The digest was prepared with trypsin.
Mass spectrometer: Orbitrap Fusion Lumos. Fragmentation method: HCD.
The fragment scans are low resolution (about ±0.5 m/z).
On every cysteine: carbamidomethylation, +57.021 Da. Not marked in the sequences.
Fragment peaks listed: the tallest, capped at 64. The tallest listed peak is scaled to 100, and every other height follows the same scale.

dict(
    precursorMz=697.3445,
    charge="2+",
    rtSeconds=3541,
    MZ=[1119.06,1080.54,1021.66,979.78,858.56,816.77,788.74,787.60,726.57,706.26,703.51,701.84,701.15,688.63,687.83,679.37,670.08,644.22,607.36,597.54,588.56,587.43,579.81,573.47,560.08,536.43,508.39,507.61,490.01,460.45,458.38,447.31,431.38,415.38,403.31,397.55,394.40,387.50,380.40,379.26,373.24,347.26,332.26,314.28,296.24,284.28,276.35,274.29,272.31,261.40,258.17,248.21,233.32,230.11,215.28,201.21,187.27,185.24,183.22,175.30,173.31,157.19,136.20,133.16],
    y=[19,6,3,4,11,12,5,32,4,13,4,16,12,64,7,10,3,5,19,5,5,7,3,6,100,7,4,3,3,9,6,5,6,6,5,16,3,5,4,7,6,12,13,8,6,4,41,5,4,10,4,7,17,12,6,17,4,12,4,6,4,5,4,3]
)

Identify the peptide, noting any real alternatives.
CDPYAVTEAIVR
How sure: high, 99%

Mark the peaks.
133.16 [a1] | 136.20 [Imm-Y] | 157.19 [y1-H2O] | 175.30 [y1] | 248.21 [a2] | 258.17 [b2-H2O] | 274.29 [y2] | 276.35 [b2] | 373.24 [b3] | 387.50 [y3] | 394.40 [y7²⁺] | 458.38 [y4] | 508.39 [a4] | 536.43 [b4] | 560.08 [y10²⁺] | 587.43 [y5] | 607.36 [b5] | 706.26 [b6] | 787.60 [y7] | 788.74 [y7 iso1] | 858.56 [y8] | 1021.66 [y9]

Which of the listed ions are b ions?
b2, b3, b4, b5 and b6.

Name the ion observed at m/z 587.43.
The signal at m/z 587.43 is annotated y5: the last 5 residues (EAIVR), charge 1+.